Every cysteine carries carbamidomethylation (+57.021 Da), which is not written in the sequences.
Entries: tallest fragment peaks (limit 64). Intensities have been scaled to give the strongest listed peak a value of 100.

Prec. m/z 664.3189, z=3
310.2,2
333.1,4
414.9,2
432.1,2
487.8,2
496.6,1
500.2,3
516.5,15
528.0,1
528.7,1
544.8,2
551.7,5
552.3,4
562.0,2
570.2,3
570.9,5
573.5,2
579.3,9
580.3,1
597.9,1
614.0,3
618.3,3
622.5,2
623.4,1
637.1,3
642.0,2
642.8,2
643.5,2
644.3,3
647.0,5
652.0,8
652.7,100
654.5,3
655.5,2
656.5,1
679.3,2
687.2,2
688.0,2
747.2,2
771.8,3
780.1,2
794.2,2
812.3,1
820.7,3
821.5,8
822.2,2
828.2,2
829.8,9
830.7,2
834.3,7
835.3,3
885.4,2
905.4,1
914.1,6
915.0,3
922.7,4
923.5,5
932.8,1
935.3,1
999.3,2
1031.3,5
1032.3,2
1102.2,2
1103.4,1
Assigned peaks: 333.1 is y(2), 579.3 is b(11)^2, 618.3 is y(4), 828.2 is b(7), 829.8 is b(15)^2, 834.3 is y(6), 835.3 is y(6) iso1
Shortlist:
1. KAVNDNWGNGTSEWVWK 99%
Calculated mass: 1989.9333 Da
Cleavages seen: 4 of 16
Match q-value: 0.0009
Measured neutral mass: 1989.935 Da
Order not fixed by the main ion series: K1-W7, G8-T11, S12-E13, W14-V15, W16-K17

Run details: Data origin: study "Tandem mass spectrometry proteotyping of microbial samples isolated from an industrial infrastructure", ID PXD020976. Digested with trypsin. Data were collected on LTQ Orbitrap. Low-resolution MS/MS; allow 0.5 m/z on fragment masses.